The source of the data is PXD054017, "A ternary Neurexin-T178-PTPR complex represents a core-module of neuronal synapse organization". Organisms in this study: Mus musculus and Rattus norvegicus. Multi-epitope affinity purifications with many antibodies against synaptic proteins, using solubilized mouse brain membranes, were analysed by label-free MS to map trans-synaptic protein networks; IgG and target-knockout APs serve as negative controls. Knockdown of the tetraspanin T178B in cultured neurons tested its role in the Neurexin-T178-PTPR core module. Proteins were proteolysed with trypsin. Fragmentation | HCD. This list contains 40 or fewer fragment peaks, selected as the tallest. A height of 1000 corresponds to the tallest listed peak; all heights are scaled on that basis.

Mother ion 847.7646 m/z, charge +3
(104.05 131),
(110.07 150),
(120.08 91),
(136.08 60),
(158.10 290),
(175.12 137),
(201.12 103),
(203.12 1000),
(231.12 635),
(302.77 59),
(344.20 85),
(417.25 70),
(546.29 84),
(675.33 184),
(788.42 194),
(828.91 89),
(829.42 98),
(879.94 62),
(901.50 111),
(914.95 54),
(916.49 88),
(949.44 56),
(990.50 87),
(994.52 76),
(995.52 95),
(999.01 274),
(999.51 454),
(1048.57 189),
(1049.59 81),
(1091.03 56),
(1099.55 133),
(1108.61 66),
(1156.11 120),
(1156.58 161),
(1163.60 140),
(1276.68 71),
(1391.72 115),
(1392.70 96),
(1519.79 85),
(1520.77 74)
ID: MVISNPAATHQDIDFLIEEIER
Estimated probability: 0.99
Mods: none
Formula: C111H177N29O37S
Calculated monoisotopic mass: 2540.2581 Da
Mass error: +5.5 ppm
Bonds covered: 16 of 21
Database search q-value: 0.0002
Precursor neutral mass: 2540.272 Da
Fragment ions: 175.12 (y1+), 417.25 (y3+), 546.29 (y4+), 675.33 (y5+), 788.42 (y6+), 901.50 (y7+), 1048.57 (y8+), 1163.60 (y9+), 1276.68 (y10+), 1391.72 (y11+), 1519.79 (y12+), 828.91 (y13++), 914.95 (y15++), 999.01 (y17++), 1099.55 (y19++), 231.12 (b2+), 344.20 (b3+), 990.50 (y17-NH3++), 1091.03 (y19-NH3++), 203.12 (a2+), 201.12 (IS internal), 104.05 (Imm-M), 110.07 (Imm-H), 120.08 (Imm-F), 999.51 (y17++ M+1)